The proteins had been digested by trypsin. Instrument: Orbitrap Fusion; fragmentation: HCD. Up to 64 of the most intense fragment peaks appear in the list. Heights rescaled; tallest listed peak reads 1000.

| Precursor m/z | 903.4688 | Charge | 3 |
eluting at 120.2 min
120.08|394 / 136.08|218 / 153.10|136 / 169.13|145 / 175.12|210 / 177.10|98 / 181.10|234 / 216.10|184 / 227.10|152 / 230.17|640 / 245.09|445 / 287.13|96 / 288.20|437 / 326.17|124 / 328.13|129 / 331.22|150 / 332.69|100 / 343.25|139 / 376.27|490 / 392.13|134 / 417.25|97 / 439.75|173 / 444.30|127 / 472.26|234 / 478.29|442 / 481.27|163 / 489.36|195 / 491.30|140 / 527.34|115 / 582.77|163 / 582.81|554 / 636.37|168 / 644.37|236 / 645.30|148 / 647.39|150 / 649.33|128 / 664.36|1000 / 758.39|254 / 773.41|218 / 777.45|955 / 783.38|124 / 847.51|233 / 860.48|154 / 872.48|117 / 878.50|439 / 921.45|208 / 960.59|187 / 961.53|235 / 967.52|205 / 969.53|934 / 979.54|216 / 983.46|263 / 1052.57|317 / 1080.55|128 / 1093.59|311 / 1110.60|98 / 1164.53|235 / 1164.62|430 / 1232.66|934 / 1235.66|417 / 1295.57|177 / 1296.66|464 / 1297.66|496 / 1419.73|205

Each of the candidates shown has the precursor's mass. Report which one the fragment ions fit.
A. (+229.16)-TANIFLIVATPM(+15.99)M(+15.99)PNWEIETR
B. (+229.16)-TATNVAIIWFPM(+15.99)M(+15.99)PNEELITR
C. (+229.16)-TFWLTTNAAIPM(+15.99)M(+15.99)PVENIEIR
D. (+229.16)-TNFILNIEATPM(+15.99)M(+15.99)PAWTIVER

Choose C, (+229.16)-TFWLTTNAAIPM(+15.99)M(+15.99)PVENIEIR.

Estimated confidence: 0.99
Fragment matches: Imm-F at 120.08; y1 at 175.12; int(TN) at 216.10; cleaved tag at 230.17; int(PM(+15.99)) at 245.09; int(TNA) at 287.13; y2 at 288.20; int(PVE) at 326.17; b1 at 331.22; int(PM(+15.99)M(+15.99)) at 392.13; y3 at 417.25; b2 at 478.29; a3 at 636.37; y5 at 644.37; b3 at 664.36; y6 at 773.41; b4 at 777.45; b5-18 at 860.48; y7 at 872.48; b5 at 878.50; b6-18 at 961.53; y8 at 969.53; b6 at 979.54; y9-64 at 1052.57; b7 at 1093.59; b8 at 1164.62; b9 at 1235.66; y11-64 at 1296.66; y11-64 M+1 at 1297.66